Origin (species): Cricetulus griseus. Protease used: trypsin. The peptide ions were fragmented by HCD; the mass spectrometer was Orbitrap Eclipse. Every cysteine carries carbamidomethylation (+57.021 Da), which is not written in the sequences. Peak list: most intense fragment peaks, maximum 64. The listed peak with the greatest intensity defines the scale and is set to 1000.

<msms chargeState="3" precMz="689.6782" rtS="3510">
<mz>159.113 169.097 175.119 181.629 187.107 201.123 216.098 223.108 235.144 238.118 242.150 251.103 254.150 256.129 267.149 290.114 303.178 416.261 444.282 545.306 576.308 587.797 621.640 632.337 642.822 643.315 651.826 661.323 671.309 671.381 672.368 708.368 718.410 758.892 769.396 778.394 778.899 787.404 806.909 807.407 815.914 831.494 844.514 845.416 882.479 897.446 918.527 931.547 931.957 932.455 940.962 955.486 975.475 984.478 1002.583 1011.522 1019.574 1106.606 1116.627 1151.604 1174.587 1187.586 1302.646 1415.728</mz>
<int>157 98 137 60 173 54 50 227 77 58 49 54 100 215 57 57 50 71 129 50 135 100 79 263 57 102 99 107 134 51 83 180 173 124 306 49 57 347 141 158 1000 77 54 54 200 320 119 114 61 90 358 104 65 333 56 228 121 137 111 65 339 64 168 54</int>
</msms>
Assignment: VSSYGGTLQYELHSEIQR, 99%
Modifications: none; Formula: C90H139N25O31; Theoretical neutral mass: 2066.0069 Da; Mass error: +2.8 ppm; Share of listed intensity explained: 73%; Neutral mass: 2066.013 Da; Order not fixed by the main ion series: none
Assigned peaks:
a2 159.11
b2-H2O 169.10
y1 175.12
b2 187.11
internal-GGT 216.10
internal-SY-CO 223.11
internal-LQ 242.15
internal-SY 251.10
b3-H2O 256.13
y2 303.18
y3 416.26
y4 545.31
y9++ 587.80
y5 632.34
y10-H2O++ 642.82
y10-NH3++ 643.32
y10++ 651.83
y11++ 708.37
y12++ 758.89
y6 769.40
y13-H2O++ 778.39
y13-H2O++ isotope 778.90
y13++ 787.40
y14-H2O++ 806.91
y14-NH3++ 807.41
y14++ 815.91
y7 882.48
y15++ 897.45
y16-H2O++ 931.96
y16-NH3++ 932.46
y16++ 940.96
y17-H2O++ 975.48
y17++ 984.48
y8 1011.52
y9 1174.59
y10 1302.65
y11 1415.73
Looks chimeric with: VYNASSTIVPSLK, 2+, precursor 689.88. Ions: y4 444.28, y8 844.51, y9 931.55, y10 1002.58, y11 1116.63